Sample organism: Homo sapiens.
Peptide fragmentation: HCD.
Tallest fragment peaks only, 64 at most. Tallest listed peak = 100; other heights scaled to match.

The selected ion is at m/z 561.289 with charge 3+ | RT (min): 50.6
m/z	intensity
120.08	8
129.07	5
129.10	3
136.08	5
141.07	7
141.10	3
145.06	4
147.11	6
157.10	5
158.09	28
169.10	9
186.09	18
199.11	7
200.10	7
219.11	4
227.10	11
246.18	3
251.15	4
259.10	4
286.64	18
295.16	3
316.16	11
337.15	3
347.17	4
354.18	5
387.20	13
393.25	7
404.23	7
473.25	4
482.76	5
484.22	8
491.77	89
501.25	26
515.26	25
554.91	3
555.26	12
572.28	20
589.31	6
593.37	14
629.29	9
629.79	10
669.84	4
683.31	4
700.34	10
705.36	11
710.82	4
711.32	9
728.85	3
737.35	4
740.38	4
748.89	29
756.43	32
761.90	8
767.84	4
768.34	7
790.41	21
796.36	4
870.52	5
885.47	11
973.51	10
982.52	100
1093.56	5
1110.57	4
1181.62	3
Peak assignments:
y1 +K	147.11
y2 +V	246.18
y3 +F	393.25
y5 +TV	593.37
y6 +Y	756.43
y7 +E	885.47
y8 +P	982.52
y8^2+	491.77
y9 +Q	1110.57
y10 +A	1181.62
y13^2+ +PAF	748.89
b2 +NA	186.09
b4 +PA	354.18
b5 +F	501.25
b6 +A	572.28
b7 +Q	700.34
y1-H2O	129.10
y8-H2O^2+	482.76
y9-NH3	1093.56
y13-NH3^2+	740.38
b4-NH3	337.15
b5-NH3	484.22
b6-NH3	555.26
b7-NH3	683.31
a2	158.09
a5	473.25
internal-AP-CO	141.10
internal-AP	169.10
internal-PE-CO	199.11
internal-AQ	200.10
internal-AF	219.11
internal-PE	227.10
internal-PAF	316.16
internal-FAQ	347.17
internal-APAF	387.20
internal-PAFAQ	515.26
internal-PEYTVF	737.35
imm F	120.08
imm Y	136.08
Interpretation: NAPAFAQPEYTVFVK, probability 99%
Modifications: none
Chemical formula: C80H116N18O22
Monoisotopic mass: 1680.8512 Da
Share of listed intensity explained: 76%
Bond coverage: 11 of 14
Precursor neutral mass: 1680.845 Da
Residues the ladder does not order: N1-A2, P3-A4, T11-V12